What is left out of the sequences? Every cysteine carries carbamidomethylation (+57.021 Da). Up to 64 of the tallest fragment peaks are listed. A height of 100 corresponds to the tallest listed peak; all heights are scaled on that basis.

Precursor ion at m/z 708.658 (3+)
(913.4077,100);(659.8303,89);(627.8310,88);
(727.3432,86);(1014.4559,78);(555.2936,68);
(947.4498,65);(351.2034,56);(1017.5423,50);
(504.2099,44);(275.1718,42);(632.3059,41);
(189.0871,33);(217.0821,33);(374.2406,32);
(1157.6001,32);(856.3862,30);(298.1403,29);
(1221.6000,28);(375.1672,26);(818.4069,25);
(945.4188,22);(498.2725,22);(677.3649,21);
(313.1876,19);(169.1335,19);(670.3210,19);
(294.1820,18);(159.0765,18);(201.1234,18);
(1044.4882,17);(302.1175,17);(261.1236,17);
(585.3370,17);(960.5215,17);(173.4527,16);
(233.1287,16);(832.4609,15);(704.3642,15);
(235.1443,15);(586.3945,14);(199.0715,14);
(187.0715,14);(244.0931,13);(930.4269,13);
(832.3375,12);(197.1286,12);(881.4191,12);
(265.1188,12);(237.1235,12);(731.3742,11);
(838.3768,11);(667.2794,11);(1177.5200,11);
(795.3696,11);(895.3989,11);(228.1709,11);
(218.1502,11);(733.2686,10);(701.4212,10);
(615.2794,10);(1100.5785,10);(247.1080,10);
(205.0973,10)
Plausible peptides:
#1 DTVKPYNEYTGEGDGFGFK - very high, 99%
PTMs: none; Molecular formula: C96H134N22O33; Calculated monoisotopic mass: 2122.9484 Da; Explained intensity: 57%; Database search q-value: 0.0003; Protein's organism: Fusobacterium nucleatum; Residues whose order the peaks leave open: D1-T2, V3-Y6, F18-K19
Ions assigned:
(913.4077,100) y9;(659.8303,89) n/a;(627.8310,88) n/a;
(727.3432,86) y7;(1014.4559,78) y10;(555.2936,68) y5;
(947.4498,65) b8;(351.2034,56) y3;(1017.5423,50) n/a;
(504.2099,44) int(PYNE);(275.1718,42) n/a;(632.3059,41) n/a;
(189.0871,33) a2;(217.0821,33) b2;(374.2406,32) n/a;
(1157.6001,32) n/a;(856.3862,30) y8;(298.1403,29) b3-H2O;
(1221.6000,28) n/a;(375.1672,26) int(PYN);(818.4069,25) b7;
(945.4188,22) n/a;(498.2725,22) y4;(677.3649,21) n/a;
(313.1876,19) n/a;(169.1335,19) n/a;(670.3210,19) y6;
(294.1820,18) y2;(159.0765,18) int(TG);(201.1234,18) int(TV);
(1044.4882,17) n/a;(302.1175,17) n/a;(261.1236,17) int(PY);
(585.3370,17) n/a;(960.5215,17) n/a;(173.4527,16) n/a;
(233.1287,16) int(PY-CO);(832.4609,15) n/a;(704.3642,15) b6;
(235.1443,15) n/a;(586.3945,14) n/a;(199.0715,14) b2-H2O;
(187.0715,14) int(GE);(244.0931,13) int(NE);(930.4269,13) b8-NH3;
(832.3375,12) n/a;(197.1286,12) n/a;(881.4191,12) n/a;
(265.1188,12) int(YT);(237.1235,12) int(YT-CO);(731.3742,11) n/a;
(838.3768,11) y8-H2O;(667.2794,11) n/a;(1177.5200,11) y11;
(795.3696,11) n/a;(895.3989,11) y9-H2O;(228.1709,11) int(VK);
(218.1502,11) n/a;(733.2686,10) n/a;(701.4212,10) n/a;
(615.2794,10) n/a;(1100.5785,10) n/a;(247.1080,10) int(YT-H2O);
(205.0973,10) int(GF)
Probable co-eluting peptide: VPGM[+15.9949]GGAMDLVVGAK, charge 2, m/z 709.37; its peaks: 197.1286 (b2), 218.1502 (y2), 275.1718 (y3), 374.2406 (y4), 586.3945 (y6), 701.4212 (y7), 832.3375 (b9), 832.4609 (y8), 945.4188 (b10), 960.5215 (y10), 1017.5423 (y11), 1044.4882 (b11), 1221.6000 (y13)

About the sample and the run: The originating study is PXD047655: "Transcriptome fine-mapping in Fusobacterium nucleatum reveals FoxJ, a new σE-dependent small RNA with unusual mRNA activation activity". The sample was prepared from Fusobacterium nucleatum subsp. nucleatum ATCC 23726. Recorded for this sample: strain: ATCC 23726; material: cells; genome: NZ_CP028109.1. The protease here was trypsin. Fragmentation by HCD; spectra measured on Orbitrap Fusion.